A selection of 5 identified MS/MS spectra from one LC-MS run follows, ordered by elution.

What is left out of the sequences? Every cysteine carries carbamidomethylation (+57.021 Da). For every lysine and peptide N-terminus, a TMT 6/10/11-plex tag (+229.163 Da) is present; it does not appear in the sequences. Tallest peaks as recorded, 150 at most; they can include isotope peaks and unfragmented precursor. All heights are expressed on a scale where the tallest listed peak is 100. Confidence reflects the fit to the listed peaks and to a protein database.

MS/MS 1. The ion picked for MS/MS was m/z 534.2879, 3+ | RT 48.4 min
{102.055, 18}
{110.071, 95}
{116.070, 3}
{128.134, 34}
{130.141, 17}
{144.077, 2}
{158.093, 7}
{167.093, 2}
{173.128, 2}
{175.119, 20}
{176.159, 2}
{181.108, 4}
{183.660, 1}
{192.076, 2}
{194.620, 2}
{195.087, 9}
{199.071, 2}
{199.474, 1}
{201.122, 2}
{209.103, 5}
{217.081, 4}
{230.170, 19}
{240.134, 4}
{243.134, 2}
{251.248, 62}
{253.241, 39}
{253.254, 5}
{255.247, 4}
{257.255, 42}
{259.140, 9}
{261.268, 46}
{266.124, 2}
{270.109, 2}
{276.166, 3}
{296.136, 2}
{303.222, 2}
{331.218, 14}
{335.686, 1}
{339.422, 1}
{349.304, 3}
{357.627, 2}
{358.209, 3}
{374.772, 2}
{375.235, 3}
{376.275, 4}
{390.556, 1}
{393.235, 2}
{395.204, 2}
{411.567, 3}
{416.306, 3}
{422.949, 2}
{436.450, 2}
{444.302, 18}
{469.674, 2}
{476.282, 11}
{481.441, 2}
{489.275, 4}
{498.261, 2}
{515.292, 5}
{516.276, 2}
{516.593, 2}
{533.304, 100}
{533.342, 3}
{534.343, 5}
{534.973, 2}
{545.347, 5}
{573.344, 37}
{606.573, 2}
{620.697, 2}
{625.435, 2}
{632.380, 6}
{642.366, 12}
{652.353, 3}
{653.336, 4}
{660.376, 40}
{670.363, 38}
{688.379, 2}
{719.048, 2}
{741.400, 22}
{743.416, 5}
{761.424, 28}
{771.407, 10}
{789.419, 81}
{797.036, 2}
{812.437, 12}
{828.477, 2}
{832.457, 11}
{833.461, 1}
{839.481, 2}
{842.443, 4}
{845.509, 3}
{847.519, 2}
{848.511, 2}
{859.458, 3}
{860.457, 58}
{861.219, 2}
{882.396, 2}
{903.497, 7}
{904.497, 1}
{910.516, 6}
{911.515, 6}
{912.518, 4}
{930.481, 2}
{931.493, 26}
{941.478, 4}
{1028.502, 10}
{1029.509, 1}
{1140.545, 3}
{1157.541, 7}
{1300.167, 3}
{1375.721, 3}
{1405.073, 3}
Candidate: TIESEAAHGTVTR [99%]
Elemental formula: C64[13C]4H114N19[15N]O24 | Backbone bonds with an ion: 11 of 12 | Neutral mass: 1599.842 Da | Order not fixed by the main ion series: H8-G9
Assigned peaks: 175.12 [y1], 276.17 [y2], 375.24 [y3], 476.28 [y4], 670.36 [y6], 335.69 [y6++], 741.40 [y7], 812.44 [y8], 941.48 [y9], 1028.50 [y10], 331.22 [b1], 444.30 [b2], 573.34 [b3], 660.38 [b4], 789.42 [b5], 860.46 [b6], 931.49 [b7], 158.09 [y1-NH3], 259.14 [y2-NH3], 358.21 [y3-NH3], 515.29 [y5-H2O], 516.28 [y5-NH3], 652.35 [y6-H2O], 653.34 [y6-NH3], 642.37 [b4-H2O], 771.41 [b5-H2O], 842.44 [b6-H2O], 303.22 [a1], 416.31 [a2], 545.35 [a3], 632.38 [a4], 761.42 [a5], 832.46 [a6], 903.50 [a7], 167.09 [HG-CO internal], 173.13 [TV-CO internal], 181.11 [AH-CO internal], 195.09 [HG internal], 199.07 [ES-H2O internal], 201.12 [TV internal], 209.10 [AH internal], 217.08 [ES internal], 243.13 [IE internal], 266.12 [AHG internal], 296.14 [HGT internal], 395.20 [HGTV internal], 102.06 [imm(E)], 110.07 [imm(H)], 230.17 [cleaved tag], 128.13 [tag reporter], 130.14 [tag reporter], 833.46 [a6 M+1], 904.50 [a7 M+1], 1029.51 [y10 M+1]

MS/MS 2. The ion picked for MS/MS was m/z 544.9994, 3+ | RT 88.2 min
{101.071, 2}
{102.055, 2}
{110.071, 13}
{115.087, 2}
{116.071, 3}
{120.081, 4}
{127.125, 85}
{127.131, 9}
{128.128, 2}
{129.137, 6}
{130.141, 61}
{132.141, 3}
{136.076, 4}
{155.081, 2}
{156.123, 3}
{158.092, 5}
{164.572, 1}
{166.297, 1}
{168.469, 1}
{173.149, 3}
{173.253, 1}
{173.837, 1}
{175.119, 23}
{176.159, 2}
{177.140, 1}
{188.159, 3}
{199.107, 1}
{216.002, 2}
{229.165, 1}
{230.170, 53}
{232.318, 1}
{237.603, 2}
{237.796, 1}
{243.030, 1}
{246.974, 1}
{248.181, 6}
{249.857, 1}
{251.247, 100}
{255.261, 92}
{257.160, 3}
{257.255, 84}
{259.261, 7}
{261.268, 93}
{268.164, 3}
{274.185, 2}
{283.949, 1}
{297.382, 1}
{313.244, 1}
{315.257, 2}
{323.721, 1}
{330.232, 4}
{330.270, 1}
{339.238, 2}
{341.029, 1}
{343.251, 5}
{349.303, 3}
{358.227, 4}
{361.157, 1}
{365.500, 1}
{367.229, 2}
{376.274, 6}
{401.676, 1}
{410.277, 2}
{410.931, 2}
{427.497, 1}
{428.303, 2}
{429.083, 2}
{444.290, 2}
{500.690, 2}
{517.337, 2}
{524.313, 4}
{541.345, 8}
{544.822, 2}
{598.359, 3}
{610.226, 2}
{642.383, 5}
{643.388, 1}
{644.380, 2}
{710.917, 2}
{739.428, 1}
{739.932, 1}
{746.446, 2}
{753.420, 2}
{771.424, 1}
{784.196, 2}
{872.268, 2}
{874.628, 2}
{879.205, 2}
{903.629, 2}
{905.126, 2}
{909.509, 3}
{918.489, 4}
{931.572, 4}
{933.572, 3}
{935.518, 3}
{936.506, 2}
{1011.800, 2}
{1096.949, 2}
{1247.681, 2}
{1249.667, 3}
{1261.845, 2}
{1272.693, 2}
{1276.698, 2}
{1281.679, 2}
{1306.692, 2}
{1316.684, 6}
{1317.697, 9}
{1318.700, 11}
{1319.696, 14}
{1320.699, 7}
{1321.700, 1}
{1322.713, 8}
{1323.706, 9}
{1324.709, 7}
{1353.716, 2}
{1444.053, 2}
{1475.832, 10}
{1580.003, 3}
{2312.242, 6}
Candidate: QKFETPGIVR [90%]
Elemental formula: C69[13C]8H127N17[15N]2O19 | Backbone bonds with an ion: 8 of 9 | Neutral mass: 1631.976 Da | Order not fixed by the main ion series: G7-I8
Assigned peaks: 175.12 [y1], 274.19 [y2], 444.29 [y4], 541.35 [y5], 642.38 [y6], 771.42 [y7], 918.49 [y8], 358.23 [b1], 158.09 [y1-NH3], 257.16 [y2-NH3], 524.31 [y5-NH3], 753.42 [y7-H2O], 330.23 [a1], 101.07 [imm(Q)], 102.06 [imm(E)], 120.08 [imm(F)], 230.17 [cleaved tag], 127.13 [tag reporter], 127.13 [tag reporter], 128.13 [tag reporter], 129.14 [tag reporter], 130.14 [tag reporter], 643.39 [y6 M+1]

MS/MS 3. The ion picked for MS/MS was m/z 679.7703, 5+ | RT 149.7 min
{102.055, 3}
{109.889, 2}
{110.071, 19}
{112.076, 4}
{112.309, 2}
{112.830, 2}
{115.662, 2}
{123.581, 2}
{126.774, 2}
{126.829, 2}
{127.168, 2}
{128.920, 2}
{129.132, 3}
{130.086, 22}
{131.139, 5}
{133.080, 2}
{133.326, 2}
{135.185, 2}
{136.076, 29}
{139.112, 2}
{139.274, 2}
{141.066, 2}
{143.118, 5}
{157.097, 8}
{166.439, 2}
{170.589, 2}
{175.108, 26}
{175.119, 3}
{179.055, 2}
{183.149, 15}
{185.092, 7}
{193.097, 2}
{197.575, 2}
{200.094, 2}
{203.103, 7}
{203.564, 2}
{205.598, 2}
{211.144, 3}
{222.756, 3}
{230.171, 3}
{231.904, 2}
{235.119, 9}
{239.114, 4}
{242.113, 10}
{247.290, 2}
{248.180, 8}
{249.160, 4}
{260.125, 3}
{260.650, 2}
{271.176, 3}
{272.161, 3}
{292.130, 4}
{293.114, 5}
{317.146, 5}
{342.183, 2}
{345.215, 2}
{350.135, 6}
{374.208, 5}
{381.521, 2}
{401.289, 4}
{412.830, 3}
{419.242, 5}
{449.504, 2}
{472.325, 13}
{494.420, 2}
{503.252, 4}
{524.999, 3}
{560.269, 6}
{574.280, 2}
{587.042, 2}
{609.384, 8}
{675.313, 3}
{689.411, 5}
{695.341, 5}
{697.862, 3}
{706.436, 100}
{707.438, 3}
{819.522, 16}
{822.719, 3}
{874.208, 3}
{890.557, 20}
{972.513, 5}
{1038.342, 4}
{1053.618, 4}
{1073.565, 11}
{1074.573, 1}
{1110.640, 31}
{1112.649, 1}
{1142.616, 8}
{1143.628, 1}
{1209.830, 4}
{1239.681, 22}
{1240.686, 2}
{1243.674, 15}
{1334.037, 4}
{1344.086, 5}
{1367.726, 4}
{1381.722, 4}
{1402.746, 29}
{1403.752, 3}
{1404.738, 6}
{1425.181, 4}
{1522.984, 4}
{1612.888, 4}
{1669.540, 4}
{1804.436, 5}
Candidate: TTGIVLDSGDGVTHTVPIYEGYALPHAILR [90%]
Elemental formula: C151[13C]4H245N38[15N]O46 | Backbone bonds with an ion: 12 of 29 | Neutral mass: 3393.815 Da | Order not fixed by the main ion series: T1-V16, P17-I18
Assigned peaks: 175.12 [y1], 401.29 [y3], 472.33 [y4], 609.38 [y5], 706.44 [y6], 819.52 [y7], 890.56 [y8], 1053.62 [y9], 1110.64 [y10], 1239.68 [y11], 1402.75 [y12], 1612.89 [y14], 271.18 [y2-NH3], 689.41 [y6-NH3], 157.10 [GV internal], 183.15 [PI-CO internal], 211.14 [PI internal], 235.12 [PH internal], 239.11 [TH internal], 272.16 [TGI internal], 292.13 [GYA internal], 293.11 [YE internal], 350.14 [YEG internal], 374.21 [PIY internal], 419.24 [ALPH internal], 503.25 [PIYE internal], 560.27 [PIYEG internal], 102.06 [imm(E)], 110.07 [imm(H)], 136.08 [imm(Y)], 230.17 [cleaved tag], 129.13 [tag reporter], 131.14 [tag reporter], 707.44 [y6 M+1], 1240.69 [y11 M+1], 1403.75 [y12 M+1]

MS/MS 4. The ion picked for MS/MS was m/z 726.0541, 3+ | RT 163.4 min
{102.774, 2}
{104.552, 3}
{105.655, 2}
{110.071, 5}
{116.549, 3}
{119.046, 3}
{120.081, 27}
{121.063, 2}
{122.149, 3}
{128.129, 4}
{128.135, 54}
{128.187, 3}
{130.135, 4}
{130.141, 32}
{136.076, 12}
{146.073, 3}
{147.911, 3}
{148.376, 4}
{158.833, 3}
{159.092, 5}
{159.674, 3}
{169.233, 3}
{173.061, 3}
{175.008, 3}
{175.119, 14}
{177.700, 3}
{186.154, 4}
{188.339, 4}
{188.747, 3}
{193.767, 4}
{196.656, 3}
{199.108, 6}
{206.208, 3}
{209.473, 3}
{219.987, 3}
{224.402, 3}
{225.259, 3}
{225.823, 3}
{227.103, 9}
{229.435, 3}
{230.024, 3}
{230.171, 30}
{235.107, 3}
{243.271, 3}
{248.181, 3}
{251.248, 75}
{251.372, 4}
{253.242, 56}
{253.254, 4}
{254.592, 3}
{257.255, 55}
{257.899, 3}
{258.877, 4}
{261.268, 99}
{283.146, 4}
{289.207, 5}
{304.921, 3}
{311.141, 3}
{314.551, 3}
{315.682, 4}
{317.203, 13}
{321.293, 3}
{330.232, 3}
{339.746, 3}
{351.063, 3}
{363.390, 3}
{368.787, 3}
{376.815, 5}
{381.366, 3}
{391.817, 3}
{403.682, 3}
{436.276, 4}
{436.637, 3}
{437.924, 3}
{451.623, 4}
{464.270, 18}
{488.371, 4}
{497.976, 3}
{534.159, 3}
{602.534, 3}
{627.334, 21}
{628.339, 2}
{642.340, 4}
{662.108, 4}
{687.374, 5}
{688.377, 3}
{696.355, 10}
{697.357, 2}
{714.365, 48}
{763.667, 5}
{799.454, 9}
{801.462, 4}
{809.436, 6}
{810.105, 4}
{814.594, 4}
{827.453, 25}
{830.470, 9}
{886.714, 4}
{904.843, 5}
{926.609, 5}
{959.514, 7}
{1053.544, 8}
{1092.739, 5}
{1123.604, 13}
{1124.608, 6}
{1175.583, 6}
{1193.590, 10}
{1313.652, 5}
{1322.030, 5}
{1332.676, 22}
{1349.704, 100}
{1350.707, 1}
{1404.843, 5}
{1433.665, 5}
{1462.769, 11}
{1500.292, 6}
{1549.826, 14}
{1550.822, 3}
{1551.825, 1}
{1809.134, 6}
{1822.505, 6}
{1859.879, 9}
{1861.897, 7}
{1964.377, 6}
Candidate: SFYSLPEFEEWKR [99%]
Elemental formula: C98[13C]8H152N20[15N]2O27 | Backbone bonds with an ion: 7 of 12 | Neutral mass: 2175.140 Da | Order not fixed by the main ion series: P6-E7, F8-K12
Assigned peaks: 175.12 [y1], 1123.60 [y6], 1349.70 [y8], 1462.77 [y9], 1549.83 [y10], 317.20 [b1], 464.27 [b2], 627.33 [b3], 714.37 [b4], 827.45 [b5], 1053.54 [b7], 830.47 [y4-NH3], 959.51 [y5-NH3], 1332.68 [y8-NH3], 696.36 [b4-H2O], 809.44 [b5-H2O], 289.21 [a1], 436.28 [a2], 799.45 [a5], 120.08 [imm(F)], 136.08 [imm(Y)], 159.09 [imm(W)], 230.17 [cleaved tag], 128.13 [tag reporter], 128.14 [tag reporter], 130.14 [tag reporter], 130.14 [tag reporter], 628.34 [b3 M+1], 697.36 [b4-H2O M+1], 1124.61 [y6 M+1], 1350.71 [y8 M+1], 1550.82 [y10 M+1], 1551.83 [y10 M+2]

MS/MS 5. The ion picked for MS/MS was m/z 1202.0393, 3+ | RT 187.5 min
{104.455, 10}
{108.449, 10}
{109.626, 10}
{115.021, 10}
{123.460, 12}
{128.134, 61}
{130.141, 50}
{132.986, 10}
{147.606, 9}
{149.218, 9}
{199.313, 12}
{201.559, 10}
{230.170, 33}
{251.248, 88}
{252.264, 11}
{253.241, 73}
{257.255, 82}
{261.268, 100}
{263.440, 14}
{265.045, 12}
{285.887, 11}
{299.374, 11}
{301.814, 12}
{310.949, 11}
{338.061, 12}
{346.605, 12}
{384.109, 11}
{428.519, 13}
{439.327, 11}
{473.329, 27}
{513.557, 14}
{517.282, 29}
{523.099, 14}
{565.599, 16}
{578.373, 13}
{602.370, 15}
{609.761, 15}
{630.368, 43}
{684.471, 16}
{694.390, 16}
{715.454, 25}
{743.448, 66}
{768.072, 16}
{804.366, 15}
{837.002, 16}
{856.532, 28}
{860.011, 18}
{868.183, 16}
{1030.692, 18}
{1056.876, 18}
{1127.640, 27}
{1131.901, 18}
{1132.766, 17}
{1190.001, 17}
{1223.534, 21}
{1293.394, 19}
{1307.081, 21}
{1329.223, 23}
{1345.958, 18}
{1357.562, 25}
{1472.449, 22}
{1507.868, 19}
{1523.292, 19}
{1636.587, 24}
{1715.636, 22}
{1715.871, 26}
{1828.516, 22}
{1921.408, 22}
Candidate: GTELLLGVDALGLNVYEKDDKLSPK [90%]
Elemental formula: C152[13C]16H279N33[15N]4O48 | Backbone bonds with an ion: 7 of 24 | Neutral mass: 3603.096 Da | Order not fixed by the main ion series: G1-E3, G7-D9, A10-D20, K21-S23, P24-K25
Assigned peaks: 473.33 [y2], 1030.69 [y5], 517.28 [b3], 630.37 [b4], 743.45 [b5], 856.53 [b6], 1127.64 [b9], 602.37 [a4], 715.45 [a5], 230.17 [cleaved tag], 128.13 [tag reporter], 130.14 [tag reporter]

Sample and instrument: The sample under study is from Mytilus galloprovincialis. Mediterranean mussels were exposed for 7 and 28 days to seawater (control), an acetone solvent control, or 10 µg/L of the flame retardant TDCPP, and their gill proteomes were compared. Gill protein pools from the six treatments were labelled with TMT 6-plex, with one pool per treatment in each of three multiplexed experiments. Each experiment was split into eight high-pH reversed-phase fractions. Experimental condition: run type: fraction series; material: gills; mixed conditions: control, solvent control (acetone) and TDCPP 10 µg/L at 7 and 28 days; extract: high pH reversed-phase peptide fraction; fraction: fraction 6. Proteins were cut into peptides with trypsin. Measurements were performed with LTQ Orbitrap Elite as the instrument.